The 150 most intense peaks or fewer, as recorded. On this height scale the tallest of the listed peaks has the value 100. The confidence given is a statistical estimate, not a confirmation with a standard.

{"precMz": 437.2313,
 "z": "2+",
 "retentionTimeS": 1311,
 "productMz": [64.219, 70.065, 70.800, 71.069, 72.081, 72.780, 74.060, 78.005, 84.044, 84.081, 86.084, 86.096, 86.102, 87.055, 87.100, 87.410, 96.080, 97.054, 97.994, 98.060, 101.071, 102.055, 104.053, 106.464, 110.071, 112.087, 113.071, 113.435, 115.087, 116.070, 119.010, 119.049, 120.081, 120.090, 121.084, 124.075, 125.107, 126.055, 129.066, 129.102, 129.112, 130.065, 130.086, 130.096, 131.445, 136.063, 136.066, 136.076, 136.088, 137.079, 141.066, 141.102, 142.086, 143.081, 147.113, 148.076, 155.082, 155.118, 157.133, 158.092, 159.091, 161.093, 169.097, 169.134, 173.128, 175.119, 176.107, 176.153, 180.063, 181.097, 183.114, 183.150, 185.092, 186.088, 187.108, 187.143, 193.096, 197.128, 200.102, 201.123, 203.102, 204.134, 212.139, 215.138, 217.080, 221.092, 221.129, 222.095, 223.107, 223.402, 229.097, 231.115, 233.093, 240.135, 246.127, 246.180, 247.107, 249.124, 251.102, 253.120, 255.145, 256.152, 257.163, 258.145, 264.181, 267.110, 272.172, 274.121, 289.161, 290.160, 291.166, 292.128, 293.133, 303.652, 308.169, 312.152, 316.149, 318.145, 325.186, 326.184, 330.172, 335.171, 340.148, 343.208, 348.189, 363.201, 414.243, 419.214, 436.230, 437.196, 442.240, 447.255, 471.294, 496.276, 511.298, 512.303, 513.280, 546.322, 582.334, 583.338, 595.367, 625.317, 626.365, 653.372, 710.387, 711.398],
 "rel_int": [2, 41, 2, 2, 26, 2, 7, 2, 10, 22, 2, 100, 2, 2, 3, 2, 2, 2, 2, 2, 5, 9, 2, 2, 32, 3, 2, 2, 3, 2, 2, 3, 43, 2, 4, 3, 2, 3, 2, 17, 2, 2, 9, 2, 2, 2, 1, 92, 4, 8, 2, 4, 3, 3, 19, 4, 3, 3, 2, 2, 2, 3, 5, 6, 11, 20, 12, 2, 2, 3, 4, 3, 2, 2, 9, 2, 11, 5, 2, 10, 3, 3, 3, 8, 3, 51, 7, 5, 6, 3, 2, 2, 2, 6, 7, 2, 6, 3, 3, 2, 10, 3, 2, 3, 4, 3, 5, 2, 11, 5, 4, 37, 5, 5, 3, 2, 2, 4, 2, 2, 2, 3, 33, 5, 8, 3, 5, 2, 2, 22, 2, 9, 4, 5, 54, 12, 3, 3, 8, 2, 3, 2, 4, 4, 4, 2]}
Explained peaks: 175.119 [y1+] | 272.172 [y2+] | 343.208 [y3+] | 414.243 [y4+] | 511.298 [y5+] | 256.152 [y5++] | 582.334 [y6+] | 653.372 [y7+] | 710.387 [y8+] | 221.092 [b2+] | 292.128 [b3+] | 158.092 [y1-NH3+] | 255.145 [y2-NH3+] | 326.184 [y3-NH3+] | 274.121 [b3-H2O+] | 193.096 [a2+] | 200.102 [int(GAA)] | 240.135 [int(AAP)] | 70.065 [P immonium] | 112.087 [R-NH3 immonium] | 129.112 [R immonium] | 136.076 [Y immonium] | 71.069 [P immonium isotope] | 137.079 [Y immonium isotope] | 222.095 [b2+ isotope] | 293.133 [b3+ isotope] | 512.303 [y5+ isotope] | 583.338 [y6+ isotope]
Ranked matches:
1) YGAAPAAPR (0.99)
Modifications: none | Calculated mass: 872.4505 Da | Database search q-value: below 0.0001 | Protein match: Ribitol 5-phosphate transferase FKRP (FKRP, Q9H9S5) | Location: 182-190 | Protein's organism: Homo sapiens | Order not fixed by the main ion series: none

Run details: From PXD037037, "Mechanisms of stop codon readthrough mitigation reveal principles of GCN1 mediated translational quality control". The study's record names Caenorhabditis elegans and Homo sapiens. Digestion of the proteins employed trypsin. Instrument = Q Exactive HF; fragmentation = HCD.